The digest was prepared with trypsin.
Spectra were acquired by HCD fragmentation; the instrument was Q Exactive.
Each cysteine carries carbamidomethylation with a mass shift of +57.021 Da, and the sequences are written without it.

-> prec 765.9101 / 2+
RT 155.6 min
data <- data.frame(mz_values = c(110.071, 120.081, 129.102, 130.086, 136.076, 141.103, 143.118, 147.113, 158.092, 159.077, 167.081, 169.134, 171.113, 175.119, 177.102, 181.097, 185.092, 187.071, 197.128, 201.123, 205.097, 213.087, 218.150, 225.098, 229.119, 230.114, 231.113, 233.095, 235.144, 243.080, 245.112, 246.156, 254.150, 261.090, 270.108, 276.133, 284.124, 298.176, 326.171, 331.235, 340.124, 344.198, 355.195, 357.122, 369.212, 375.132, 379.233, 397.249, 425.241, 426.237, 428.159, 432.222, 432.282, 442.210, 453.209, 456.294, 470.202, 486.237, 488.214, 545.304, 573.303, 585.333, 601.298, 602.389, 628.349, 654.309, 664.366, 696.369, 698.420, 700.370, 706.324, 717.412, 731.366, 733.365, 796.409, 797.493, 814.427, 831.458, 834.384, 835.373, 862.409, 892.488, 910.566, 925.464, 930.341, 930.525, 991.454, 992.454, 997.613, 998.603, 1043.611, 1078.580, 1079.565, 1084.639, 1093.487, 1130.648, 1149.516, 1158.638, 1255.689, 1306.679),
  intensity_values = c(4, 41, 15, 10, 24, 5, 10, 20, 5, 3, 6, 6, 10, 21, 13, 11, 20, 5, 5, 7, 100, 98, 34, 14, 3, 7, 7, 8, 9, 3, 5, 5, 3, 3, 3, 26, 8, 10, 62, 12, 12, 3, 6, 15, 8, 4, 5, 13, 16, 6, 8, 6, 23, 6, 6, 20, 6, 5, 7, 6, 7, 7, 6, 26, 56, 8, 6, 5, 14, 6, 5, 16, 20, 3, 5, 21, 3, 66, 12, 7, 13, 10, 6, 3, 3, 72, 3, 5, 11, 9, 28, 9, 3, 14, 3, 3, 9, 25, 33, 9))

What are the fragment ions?
120.081 = Imm-F, 129.102 = y1-H2O, 130.086 = y1-NH3, 143.118 = GI-CO internal, 147.113 = y1, 171.113 = GI internal, 177.102 = a2, 185.092 = PD-CO internal, 201.123 = y2-NH3, 205.097 = b2, 213.087 = PD internal, 218.150 = y2, 229.119 = DI internal, 276.133 = b3, 284.124 = APD internal, 326.171 = PDI internal, 331.235 = y3, 425.241 = PDIV internal, 432.282 = y4, 470.202 = b5-H2O, 488.214 = b5, 573.303 = a6, 601.298 = b6, 602.389 = y6, 628.349 = y12^2+, 654.309 = PDIVND internal, 700.370 = b7, 717.412 = y7, 814.427 = y8-NH3, 831.458 = y8, 930.525 = y9, 1043.611 = y10, 1158.638 = y11, 1255.689 = y12

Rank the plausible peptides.
FGAPDIVNDGITIAK [99%]